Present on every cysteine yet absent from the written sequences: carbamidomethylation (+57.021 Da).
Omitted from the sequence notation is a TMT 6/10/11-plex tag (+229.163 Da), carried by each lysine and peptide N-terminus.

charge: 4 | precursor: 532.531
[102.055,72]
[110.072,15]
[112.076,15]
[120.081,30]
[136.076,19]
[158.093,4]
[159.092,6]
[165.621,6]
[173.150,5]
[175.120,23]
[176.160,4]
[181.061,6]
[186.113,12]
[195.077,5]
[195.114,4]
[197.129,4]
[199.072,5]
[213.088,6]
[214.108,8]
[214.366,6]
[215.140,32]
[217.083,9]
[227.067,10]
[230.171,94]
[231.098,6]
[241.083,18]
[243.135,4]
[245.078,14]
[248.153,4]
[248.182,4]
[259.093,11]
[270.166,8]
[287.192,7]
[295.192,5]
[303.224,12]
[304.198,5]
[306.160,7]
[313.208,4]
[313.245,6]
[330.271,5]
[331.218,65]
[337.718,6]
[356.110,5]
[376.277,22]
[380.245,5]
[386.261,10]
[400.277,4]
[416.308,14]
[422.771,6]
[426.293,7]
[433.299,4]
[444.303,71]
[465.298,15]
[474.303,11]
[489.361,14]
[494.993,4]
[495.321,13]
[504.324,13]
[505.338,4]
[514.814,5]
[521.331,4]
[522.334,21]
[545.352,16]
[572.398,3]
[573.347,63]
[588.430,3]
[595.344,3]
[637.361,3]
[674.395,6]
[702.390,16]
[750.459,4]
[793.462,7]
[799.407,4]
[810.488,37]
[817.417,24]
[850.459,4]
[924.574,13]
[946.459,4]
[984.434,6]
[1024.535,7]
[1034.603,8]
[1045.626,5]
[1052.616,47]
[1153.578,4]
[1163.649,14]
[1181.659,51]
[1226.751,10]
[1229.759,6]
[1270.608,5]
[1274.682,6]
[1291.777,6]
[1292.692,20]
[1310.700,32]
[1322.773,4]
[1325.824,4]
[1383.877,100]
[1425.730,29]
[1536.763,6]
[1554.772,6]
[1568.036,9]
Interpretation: TLEEDEEELFKMR, confident
Modified residues: only the fixed ones; Molecular formula: C87[13C]8H153N19[15N]2O31S; Bond coverage: 10 of 12; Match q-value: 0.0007; Protein: Ran-specific GTPase-activating protein (RANBP1, P43487); Residues: 40-52; Organism: Homo sapiens; Precursor neutral mass: 2126.095 Da; Residues whose order the peaks leave open: E8-L9, F10-K11
Assigned peaks: imm. E (102.055), imm. F (120.081), y1-NH3 (158.093), y1 (175.120), internal-LE-CO (215.140), internal-ED-CO (217.083), internal-ED-H2O (227.067), intact tag (230.171), internal-EE-CO (231.098), internal-EE-H2O (241.083), internal-LE (243.135), internal-ED (245.078), internal-EE (259.093), a1 (303.224), y2 (306.160), b1 (331.218), a2 (416.308), b2-H2O (426.293), b2 (444.303), internal-FK (505.338), a3 (545.352), b3 (573.347), a4 (674.395), b4 (702.390), y4-NH3 (793.462), b5-H2O (799.407), y4 (810.488), b5 (817.417), b6 (946.459), y6-H2O (1034.603), y6 (1052.616), y7-H2O (1163.649), y7 (1181.659), y8-H2O (1292.692), y8 (1310.700), y9 (1425.730), y10-H2O (1536.763), y10 (1554.772)

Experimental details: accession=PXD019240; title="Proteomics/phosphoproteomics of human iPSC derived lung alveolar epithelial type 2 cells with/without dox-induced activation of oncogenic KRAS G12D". The material is from Homo sapiens. Proteolytic enzyme: trypsin. The measurements were made on Q Exactive HF-X. Multiply charged fragments may be listed at their singly charged m/z, since the data were charge-deconvoluted.